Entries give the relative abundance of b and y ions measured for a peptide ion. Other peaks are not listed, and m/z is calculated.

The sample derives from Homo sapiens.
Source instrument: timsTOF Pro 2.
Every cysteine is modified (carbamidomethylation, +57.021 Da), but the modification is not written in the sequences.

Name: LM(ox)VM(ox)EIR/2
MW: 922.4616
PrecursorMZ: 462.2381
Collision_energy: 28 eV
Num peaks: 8
261.127 56 b2
288.203 55 y2
417.246 19 y3
564.281 25 y4
636.273 52 b5
663.349 100 y5
749.357 40 b6
810.385 31 y6

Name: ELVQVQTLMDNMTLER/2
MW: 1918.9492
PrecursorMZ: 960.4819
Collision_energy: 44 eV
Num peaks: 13
470.261 68 b4
518.293 59 y4
569.329 66 b5
649.334 99 y5
697.388 91 b6
763.377 59 y6
878.404 83 y7
911.520 68 b8
1009.444 100 y8
1042.560 42 b9
1223.576 75 y10
1351.634 50 y11
1450.703 77 y12

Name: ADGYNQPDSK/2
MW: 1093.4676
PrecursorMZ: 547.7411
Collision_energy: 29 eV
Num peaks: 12
244.093 82 b3
349.172 67 y3
446.225 100 y4
521.199 26 b5
574.283 73 y5
649.258 75 b6
688.326 56 y6
746.310 59 b7
851.389 66 y7
861.337 42 b8
908.411 72 y8
1023.438 52 y9

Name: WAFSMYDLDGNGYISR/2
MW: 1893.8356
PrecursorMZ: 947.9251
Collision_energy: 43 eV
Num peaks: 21
258.124 62 b2
262.151 62 y2
375.235 70 y3
405.192 49 b3
492.224 75 b4
538.298 48 y4
595.320 73 y5
623.265 80 b5
709.363 54 y6
766.384 77 y7
786.328 81 b6
881.411 75 y8
901.355 40 b7
994.495 59 y9
1109.522 63 y10
1129.466 92 b9
1272.585 78 y11
1403.626 100 y12
1490.658 33 y13
1633.699 39 b14
1637.726 65 y14

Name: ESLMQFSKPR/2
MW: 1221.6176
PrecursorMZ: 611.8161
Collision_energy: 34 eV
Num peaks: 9
272.172 21 y2
330.166 66 b3
461.206 32 b4
487.299 100 y4
589.265 37 b5
634.367 44 y5
762.426 61 y6
893.466 47 y7
1006.550 27 y8

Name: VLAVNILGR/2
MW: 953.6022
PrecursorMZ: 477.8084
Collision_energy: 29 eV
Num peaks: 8
213.160 27 b2
284.197 26 b3
345.224 23 y3
497.308 34 b5
572.352 24 y5
671.420 40 y6
742.457 100 y7
855.541 20 y8

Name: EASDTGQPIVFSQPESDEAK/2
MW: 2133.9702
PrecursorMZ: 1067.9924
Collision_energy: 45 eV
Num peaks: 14
347.193 70 y3
549.251 65 y5
689.274 100 b7
775.347 65 y7
786.326 80 b8
899.411 46 b9
903.405 46 y8
990.437 49 y9
998.479 50 b10
1137.506 67 y10
1145.547 49 b11
1236.574 70 y11
1446.711 18 y13
1631.791 24 y15

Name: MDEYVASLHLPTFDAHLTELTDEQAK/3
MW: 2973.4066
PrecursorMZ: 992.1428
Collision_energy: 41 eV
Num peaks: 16
475.251 20 y4
539.181 47 b4
590.278 59 y5
638.249 35 b5
691.326 68 y6
859.915 84 y15^2+
908.442 100 y16^2+
909.402 46 b8
964.984 100 y17^2+
970.964 63 b17^2+
1033.513 49 y18^2+
1034.500 64 y9
1046.461 35 b9
1133.571 65 y20^2+
1147.584 18 y10
1159.545 57 b10

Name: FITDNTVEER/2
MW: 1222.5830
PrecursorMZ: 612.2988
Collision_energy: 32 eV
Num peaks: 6
261.160 55 b2
304.162 51 y2
633.320 71 y5
747.363 92 y6
862.390 82 y7
963.438 100 y8

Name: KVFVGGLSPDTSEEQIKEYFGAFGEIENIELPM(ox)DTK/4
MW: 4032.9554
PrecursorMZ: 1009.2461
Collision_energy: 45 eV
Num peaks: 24
363.187 42 y3
531.329 61 b5
594.817 56 b12^2+
603.290 77 y10^2+
607.276 48 y5
659.338 54 b13^2+
720.360 100 y6
788.466 68 b8
826.398 62 y14^2+
849.402 56 y7
908.478 53 b17^2+
962.486 51 y8
1054.531 82 b19^2+
1076.529 25 y9
1128.065 73 b20^2+
1188.626 46 b12
1192.094 99 b22^2+
1205.572 49 y10
1265.629 68 b23^2+
1294.633 58 y22^2+
1358.661 35 b25^2+
1359.154 44 y23^2+
1415.203 70 b26^2+
1447.698 21 y12

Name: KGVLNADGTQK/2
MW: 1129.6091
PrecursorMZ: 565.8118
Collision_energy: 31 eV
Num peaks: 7
376.219 100 y3
548.267 41 y5
698.383 43 b7
755.405 61 b8
846.432 39 y8
984.511 34 b10
1002.521 42 y10

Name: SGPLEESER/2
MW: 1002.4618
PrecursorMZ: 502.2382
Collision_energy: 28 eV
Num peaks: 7
355.198 100 b4
484.240 88 b5
520.236 48 y4
613.283 65 b6
649.279 94 y5
762.363 52 y6
859.416 27 y7